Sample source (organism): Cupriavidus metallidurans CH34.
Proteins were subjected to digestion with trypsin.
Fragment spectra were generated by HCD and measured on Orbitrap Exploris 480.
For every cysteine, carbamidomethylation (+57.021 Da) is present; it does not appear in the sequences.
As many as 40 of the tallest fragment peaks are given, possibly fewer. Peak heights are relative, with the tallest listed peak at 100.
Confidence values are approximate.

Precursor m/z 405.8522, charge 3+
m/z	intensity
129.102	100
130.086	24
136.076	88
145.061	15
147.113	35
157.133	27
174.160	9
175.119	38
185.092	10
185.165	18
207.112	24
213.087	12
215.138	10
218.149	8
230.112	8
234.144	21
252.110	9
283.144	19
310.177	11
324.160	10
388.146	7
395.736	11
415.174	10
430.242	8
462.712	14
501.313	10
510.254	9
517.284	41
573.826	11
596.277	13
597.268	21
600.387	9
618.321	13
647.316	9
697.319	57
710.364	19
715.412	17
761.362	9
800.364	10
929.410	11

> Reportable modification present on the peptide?
No, there is none to report.

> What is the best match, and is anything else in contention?
GSFYNHFESK
Conf.: near certain

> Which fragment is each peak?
{"y1-H2O": 129.102, "y1-NH3": 130.086, "Y immonium": 136.076, "b2": 145.061, "y1": 147.113, "y2": 234.144, "y5++": 324.160, "internal YNH": 415.174, "y7++": 462.712, "y4": 510.254, "y5": 647.316, "y6": 761.362}

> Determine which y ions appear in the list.
y1, y2, y4, y5, y6 and y7.

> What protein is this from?
Transcriptional regulator, TetR familiy (Rmet_4102, Q1LFV7), residues 44 to 53.

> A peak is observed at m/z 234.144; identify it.
The peak at m/z 234.144 comes from y2, that is, the last 2 residues (SK), charge 1+.